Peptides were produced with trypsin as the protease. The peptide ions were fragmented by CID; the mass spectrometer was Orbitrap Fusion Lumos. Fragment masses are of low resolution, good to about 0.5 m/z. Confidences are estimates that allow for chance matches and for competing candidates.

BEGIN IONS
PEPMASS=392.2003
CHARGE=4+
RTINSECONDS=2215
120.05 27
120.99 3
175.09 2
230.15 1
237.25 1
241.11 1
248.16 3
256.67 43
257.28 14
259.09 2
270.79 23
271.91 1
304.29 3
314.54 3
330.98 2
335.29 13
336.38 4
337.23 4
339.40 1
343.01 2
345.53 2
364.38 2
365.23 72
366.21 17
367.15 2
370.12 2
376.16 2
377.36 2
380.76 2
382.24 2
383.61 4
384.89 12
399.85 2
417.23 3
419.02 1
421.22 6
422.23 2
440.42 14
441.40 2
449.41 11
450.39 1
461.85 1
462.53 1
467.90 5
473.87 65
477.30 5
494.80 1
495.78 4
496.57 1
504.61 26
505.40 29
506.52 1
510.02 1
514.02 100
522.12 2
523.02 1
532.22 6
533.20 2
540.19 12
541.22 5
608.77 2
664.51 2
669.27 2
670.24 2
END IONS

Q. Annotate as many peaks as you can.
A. 514.02 = y(8)++ | 120.05 = imm. F | 270.79 = b(2)++ | 440.42 = b(5)-H2O++ or y(7)-H2O++ | 335.29 = y(5)++ | 384.89 = y(6)++ | 540.19 = b(2) | 449.41 = y(7)++ or b(5)++ | 532.22 = y(4) | 541.22 = b(2) M+1 | 304.29 = y(2) | 417.23 = y(3) | 533.20 = y(4) M+1 | 175.09 = y(1)

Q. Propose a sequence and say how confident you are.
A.
1. (tmt)-FYEEVHDLER 0.99

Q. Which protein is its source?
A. Nucleosome assembly protein 1-like 4 (NAP1L4, Q99733), residues 84 to 93 (other genes whose proteins hold it: 1).

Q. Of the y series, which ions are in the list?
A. y1, y2, y3, y4, y5, y6 and y8.

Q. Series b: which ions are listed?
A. b2.

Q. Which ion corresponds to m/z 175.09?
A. Ion: y(1). m/z: 175.09. Corresponds to the last residue (R), charge 1+.